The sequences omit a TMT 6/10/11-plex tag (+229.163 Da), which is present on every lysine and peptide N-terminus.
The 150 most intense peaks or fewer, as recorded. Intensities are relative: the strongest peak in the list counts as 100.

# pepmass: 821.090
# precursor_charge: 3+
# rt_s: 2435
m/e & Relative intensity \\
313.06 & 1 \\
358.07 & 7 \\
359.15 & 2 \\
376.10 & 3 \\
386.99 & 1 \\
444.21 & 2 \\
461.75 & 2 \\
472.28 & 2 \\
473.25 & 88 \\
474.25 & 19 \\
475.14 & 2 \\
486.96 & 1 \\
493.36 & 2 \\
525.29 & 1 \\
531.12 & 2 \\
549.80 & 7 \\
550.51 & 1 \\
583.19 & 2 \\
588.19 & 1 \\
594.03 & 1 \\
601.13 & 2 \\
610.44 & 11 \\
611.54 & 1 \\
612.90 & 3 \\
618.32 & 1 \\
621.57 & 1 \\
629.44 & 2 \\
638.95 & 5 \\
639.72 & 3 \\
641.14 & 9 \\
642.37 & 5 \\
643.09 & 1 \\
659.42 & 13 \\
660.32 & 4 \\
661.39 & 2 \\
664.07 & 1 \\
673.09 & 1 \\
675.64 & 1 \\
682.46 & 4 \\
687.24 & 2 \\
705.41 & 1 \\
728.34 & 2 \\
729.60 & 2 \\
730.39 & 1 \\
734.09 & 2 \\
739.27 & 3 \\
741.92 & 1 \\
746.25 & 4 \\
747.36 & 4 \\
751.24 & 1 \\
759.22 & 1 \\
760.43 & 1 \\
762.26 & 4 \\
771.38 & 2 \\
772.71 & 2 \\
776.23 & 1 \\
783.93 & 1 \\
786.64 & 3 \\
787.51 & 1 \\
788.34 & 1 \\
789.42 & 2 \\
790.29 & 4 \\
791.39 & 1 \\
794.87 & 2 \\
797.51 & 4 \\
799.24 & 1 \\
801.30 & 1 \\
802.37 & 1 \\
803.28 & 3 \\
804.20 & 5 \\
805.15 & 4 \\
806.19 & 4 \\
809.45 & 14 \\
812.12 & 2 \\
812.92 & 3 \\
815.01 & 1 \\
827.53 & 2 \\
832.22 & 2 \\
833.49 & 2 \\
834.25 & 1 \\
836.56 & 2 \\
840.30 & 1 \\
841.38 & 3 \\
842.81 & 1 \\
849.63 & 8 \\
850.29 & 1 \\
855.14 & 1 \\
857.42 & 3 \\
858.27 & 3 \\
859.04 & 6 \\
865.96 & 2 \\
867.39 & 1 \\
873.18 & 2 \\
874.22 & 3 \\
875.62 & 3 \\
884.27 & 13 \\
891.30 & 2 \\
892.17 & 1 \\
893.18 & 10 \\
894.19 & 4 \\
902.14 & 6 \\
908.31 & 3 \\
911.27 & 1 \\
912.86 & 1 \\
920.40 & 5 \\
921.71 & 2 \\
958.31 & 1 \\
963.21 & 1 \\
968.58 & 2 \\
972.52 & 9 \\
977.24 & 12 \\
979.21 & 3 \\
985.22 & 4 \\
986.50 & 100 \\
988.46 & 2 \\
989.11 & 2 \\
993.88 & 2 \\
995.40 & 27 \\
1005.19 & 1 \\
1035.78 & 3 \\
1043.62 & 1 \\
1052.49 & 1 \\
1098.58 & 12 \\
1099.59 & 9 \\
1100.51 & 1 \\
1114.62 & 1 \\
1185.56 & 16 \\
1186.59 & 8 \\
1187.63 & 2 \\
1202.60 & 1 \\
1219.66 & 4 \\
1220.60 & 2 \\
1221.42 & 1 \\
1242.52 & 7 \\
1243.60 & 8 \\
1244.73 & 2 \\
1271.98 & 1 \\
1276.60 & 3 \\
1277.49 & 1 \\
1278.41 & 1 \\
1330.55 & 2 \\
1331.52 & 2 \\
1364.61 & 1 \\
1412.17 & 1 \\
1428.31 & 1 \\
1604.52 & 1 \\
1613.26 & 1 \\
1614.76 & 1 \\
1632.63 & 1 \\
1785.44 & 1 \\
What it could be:
* QPSVSEQLSGPSDSSSWPK (confidence 0.99)
Mods: only the fixed ones; Source protein: Little elongation complex subunit 2 (ICE2, Q659A1); Position in protein: 676-694; Measured neutral mass: 2460.248 Da; Residues the ladder does not order: P2-V4, S5-E6, Q7-L8, P11-D13
Fragment annotation:
  358.07 b1
  376.10 y1
  473.25 y2
  474.25 y2 13C
  610.44 y9^2
  612.90 b10-H2O^2
  638.95 y10^2
  641.14 b4
  659.42 y3
  660.32 y3 13C
  682.46 y11^2
  746.25 y4
  833.49 y5
  857.42 b6
  893.18 b16-H2O^2
  920.40 y6
  1098.58 b8
  1099.59 b8 13C
  1185.56 b9
  1186.59 b9 13C
  1219.66 y9
  1220.60 y9 13C
  1242.52 b10
  1276.60 y10
  1277.49 y10 13C

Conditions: Sample source (organism): Homo sapiens. The sample was digested using trypsin. Peptides were fragmented with CID and the spectra were recorded on LTQ Orbitrap. MS2 resolution: low (0.5 m/z tolerance).